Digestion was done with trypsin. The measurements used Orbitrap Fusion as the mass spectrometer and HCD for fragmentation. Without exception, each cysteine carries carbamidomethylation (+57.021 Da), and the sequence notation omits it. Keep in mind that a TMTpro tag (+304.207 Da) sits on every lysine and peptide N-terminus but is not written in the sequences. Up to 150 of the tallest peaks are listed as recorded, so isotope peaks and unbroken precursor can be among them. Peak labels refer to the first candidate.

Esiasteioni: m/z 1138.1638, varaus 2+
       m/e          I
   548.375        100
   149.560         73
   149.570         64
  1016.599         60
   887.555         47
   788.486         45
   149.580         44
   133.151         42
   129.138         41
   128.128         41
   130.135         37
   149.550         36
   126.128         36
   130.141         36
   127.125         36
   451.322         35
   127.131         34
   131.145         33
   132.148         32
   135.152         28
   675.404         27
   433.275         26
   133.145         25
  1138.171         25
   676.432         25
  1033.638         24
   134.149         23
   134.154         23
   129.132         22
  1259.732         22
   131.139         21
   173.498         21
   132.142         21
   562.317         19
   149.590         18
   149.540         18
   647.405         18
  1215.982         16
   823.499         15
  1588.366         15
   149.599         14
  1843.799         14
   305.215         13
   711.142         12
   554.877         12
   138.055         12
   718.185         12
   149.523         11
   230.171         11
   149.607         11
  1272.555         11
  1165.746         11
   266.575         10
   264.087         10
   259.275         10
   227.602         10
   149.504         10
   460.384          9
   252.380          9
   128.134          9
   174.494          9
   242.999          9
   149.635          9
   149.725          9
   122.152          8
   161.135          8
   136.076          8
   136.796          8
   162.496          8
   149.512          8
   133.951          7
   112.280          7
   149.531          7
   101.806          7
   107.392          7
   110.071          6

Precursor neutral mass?
Taking the proton mass 1.00728 off the m/z and then multiplying by 2 gives 2274.313 Da.

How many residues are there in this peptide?
Residues: 15.

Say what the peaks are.
y1 +K (451.322), y2 +P (548.375), y4 +GA (676.432), y5 +F (823.499), y7 +PL (1033.638), y9 +PE (1259.732), b1 +Q (433.275), b2 +E (562.317), b3 +I (675.404), b4 +L (788.486), b5 +V (887.555), b6 +E (1016.599), a3 (647.405), precursor^2+ (1138.171), intact tag (305.215), reporter ion (126.128), reporter ion (127.125), reporter ion (127.131), reporter ion (128.128), reporter ion (128.134), reporter ion (129.132), reporter ion (129.138), reporter ion (130.135), reporter ion (130.141), reporter ion (131.139), reporter ion (131.145), reporter ion (132.142), reporter ion (132.148), reporter ion (133.145), reporter ion (133.151), reporter ion (134.149), reporter ion (134.154), reporter ion (135.152)

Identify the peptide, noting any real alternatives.
QEILVEPEPLFGAPK (prob. 99%)

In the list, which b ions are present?
b1, b2, b3, b4, b5 and b6.

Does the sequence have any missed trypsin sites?
No, none.